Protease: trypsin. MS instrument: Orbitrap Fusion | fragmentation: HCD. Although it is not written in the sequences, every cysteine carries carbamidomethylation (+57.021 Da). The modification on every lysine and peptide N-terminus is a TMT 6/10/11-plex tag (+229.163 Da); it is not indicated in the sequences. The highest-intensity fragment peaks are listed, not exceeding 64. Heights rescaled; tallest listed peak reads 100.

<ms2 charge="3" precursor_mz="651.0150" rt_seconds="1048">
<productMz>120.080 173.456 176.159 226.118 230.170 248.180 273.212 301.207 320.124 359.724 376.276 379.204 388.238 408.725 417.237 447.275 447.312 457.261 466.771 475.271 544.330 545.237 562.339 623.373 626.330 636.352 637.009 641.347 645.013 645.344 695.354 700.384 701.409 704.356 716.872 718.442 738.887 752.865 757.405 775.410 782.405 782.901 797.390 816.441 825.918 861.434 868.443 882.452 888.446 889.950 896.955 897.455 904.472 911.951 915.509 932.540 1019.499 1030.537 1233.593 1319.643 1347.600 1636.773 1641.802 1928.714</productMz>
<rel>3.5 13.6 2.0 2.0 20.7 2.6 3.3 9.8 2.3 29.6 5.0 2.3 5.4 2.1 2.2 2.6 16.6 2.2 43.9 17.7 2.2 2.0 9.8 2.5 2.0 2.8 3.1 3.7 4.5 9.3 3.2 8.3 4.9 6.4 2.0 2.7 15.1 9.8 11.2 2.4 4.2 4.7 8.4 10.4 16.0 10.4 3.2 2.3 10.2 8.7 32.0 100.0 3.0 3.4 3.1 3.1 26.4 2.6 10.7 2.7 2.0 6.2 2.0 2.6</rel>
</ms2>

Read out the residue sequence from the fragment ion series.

The precursor is at m/z 651.0150, its charge is 3+, and its neutral mass is 1950.023 Da.

We read the y series from the C-terminus, starting from water plus a proton (19.018):
y1 376.276: +357.258 = K(+229.16)
y2 447.312: +71.036 = A
y3 562.339: +115.027 = D
y4 718.442: +156.103 = R
y6 932.540: +214.098 = a gap, perhaps D + V
Step from the last y ion to MH+: 1018.49 = a gap, left open

The b series is read from the N-terminus and starts from a proton (1.007):
b1 301.207: +300.200 = A with the terminal +229.16
b2 388.238: +87.031 = S
b3 475.271: +87.033 = S
b5 700.384: +225.113 = a gap, perhaps P + Q
b6 757.405: +57.021 = G
b7 904.472: +147.067 = F
b8 1019.499: +115.027 = D
b10 1233.593: +214.094 = a gap, perhaps D + V

These singly charged ions give only part of the sequence: ASS<225.113>GFD<214.094>RDAK.

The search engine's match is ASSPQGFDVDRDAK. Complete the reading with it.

225.113: PQ, 225.111 by calculation
214.094: VD, 214.095 by calculation
The peptide's calculated mass is 1950.021 Da.

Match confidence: 0.99
Peaks accounted for:
- y6++, 466.771
- y4++, 359.724
- b8, 1019.499
- whole tag, 230.170
- b3, 475.271
- y2, 447.312
- y13++, 825.918
- y11++, 738.887
- b6, 757.405
- b10, 1233.593
- y5-NH3, 816.441
- b1, 301.207
- b12++, 752.865
- y3, 562.339
- prec-NH3+++, 645.344
- b5, 700.384
- b2, 388.238
- y1, 376.276
- y4-NH3, 701.409
- y12++ iso1, 782.901
- prec-H2O+++, 645.013
- y12++, 782.405
- imm(F), 120.080
- a1, 273.212
- b11++, 695.354
- y6, 932.540
- y6-NH3, 915.509
- b7, 904.472
- y4, 718.442
- y7-NH3, 1030.537
- a3, 447.275
- internal-GFD, 320.124
- y5++, 417.237
- y3-H2O, 544.330
- b3-H2O, 457.261
- y5-NH3++, 408.725
- internal-PQGFD, 545.237
- internal-PQ, 226.118
- y9++, 626.330